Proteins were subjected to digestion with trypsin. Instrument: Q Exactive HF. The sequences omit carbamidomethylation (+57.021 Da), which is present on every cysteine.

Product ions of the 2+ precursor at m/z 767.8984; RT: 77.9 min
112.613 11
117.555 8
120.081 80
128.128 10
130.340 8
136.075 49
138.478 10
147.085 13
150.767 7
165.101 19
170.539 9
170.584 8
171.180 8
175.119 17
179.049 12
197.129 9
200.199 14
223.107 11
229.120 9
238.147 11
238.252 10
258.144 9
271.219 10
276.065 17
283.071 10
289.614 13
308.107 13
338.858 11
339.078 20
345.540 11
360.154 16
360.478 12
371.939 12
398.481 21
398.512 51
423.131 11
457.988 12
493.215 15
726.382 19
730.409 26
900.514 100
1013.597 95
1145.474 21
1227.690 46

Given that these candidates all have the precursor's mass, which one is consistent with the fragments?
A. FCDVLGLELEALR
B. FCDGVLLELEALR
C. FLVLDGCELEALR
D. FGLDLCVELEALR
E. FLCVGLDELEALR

The answer is FCDVLGLELEALR, option A.

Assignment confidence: confident, 99%
Fragment assignments: 175.119 is y(1), 730.409 is y(6), 900.514 is y(8), 1013.597 is y(9), 1227.690 is y(11), 308.107 is b(2), 423.131 is b(3), 276.065 is int(CD), 120.081 is imm. F